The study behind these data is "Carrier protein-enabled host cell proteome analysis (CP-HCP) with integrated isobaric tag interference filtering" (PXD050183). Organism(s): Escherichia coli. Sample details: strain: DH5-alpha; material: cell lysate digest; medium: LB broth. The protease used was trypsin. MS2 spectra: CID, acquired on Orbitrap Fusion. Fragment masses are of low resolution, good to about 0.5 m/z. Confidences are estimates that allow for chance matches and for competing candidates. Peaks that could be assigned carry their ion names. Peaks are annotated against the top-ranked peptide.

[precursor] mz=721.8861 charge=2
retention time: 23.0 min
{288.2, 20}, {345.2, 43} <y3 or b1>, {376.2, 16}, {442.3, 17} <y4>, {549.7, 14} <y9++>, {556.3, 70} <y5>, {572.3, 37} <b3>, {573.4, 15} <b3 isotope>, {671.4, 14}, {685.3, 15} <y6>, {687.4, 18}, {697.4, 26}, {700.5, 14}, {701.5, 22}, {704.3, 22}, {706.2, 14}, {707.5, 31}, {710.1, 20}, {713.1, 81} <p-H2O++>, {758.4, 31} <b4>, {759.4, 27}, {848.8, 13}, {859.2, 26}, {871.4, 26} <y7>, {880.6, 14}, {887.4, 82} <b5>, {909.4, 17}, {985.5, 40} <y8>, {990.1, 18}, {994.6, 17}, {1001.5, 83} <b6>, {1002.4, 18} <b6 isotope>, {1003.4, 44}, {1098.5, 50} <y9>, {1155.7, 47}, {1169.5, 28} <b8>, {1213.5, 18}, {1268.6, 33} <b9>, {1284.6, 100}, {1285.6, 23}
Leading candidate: [+229.1629]-DLNWENPAVR
Estimated probability: 99%
Not ruled out: none
Modified residues: a TMT 6/10/11-plex tag on the N-terminus
Monoisotopic mass: 1441.7517 Da
Precursor error: +4.1 ppm
Matched intensity: 54%
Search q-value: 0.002
Protein match: Trehalose-6-phosphate hydrolase (treC, P28904)
Location: 170-179
Protein's organism: Escherichia coli
Order not fixed by the main ion series: P7-A8